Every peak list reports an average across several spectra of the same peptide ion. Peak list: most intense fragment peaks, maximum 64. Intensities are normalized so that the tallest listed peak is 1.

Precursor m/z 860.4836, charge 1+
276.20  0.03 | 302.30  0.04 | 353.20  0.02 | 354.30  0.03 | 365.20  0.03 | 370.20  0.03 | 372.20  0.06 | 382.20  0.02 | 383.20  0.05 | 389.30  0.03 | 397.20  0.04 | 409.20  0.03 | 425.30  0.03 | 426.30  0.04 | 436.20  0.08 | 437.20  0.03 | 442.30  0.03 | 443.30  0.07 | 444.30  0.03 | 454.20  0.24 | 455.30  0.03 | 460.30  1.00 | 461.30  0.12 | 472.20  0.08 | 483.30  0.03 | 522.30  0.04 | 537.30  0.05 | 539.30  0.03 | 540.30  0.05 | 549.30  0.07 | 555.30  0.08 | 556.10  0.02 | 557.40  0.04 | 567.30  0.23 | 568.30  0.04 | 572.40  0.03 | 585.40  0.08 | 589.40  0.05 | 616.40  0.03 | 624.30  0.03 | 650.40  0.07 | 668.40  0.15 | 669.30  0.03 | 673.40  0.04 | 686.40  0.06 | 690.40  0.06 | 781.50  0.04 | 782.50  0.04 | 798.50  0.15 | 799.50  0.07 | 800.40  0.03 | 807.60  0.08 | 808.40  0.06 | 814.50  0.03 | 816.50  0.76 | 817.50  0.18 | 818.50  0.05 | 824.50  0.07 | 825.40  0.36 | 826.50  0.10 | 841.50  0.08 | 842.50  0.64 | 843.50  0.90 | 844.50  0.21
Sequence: GLTEALTR (0.99)
Modifications: none
Monoisotopic mass: 859.4763 Da
Explained intensity: 47%
Source protein: D-tagatose-1,6-bisphosphate aldolase subunit GatZ (gatZ, P0C8J8)
Residues: 208-215
Species: Escherichia coli
Residues the ladder does not order: G1-E4, L6-R8
What each peak is: 454.20 is b5-18 | 455.30 is b5-18 M+1 | 460.30 is y4 | 461.30 is y4 M+1 | 472.20 is b5 | 567.30 is b6-18 | 568.30 is b6-18 M+1 | 668.40 is b7-18 | 669.30 is b7-18 M+1 | 842.50 is parent-18 | 843.50 is parent-17

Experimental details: Species of origin: Escherichia coli. The peptide ions were fragmented by CID. MS2 resolution: low (0.5 m/z tolerance).